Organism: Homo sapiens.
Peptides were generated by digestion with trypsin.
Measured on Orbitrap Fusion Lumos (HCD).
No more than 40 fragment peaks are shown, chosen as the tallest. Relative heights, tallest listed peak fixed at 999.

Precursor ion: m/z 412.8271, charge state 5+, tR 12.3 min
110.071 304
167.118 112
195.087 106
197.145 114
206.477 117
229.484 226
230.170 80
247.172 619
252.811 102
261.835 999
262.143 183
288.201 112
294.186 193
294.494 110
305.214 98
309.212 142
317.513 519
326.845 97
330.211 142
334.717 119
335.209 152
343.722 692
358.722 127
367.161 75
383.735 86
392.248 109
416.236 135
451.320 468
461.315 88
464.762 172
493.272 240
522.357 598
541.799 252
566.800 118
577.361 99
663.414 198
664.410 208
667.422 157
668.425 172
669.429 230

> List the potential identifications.
1. [+304.2071]-RRS[+79.9663]PPPGPDGHAK[+304.2071], probability 99%

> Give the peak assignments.
451.320 y1, 522.357 y2, 330.211 y3^2, 358.722 y4^2, 416.236 y5^2, 464.762 y6^2, 493.272 y7^2, 541.799 y8^2, 461.315 b1, 309.212 b2^2, 206.477 b2^3, 262.143 b3^3, 294.494 b4^3, 326.845 b5^3, 566.800 b7^2, 343.722 b3-H3PO4^2, 392.248 b4-H3PO4^2, 195.087 internal GH, 367.161 internal PGPD, 110.071 imm(H), 305.214 intact tag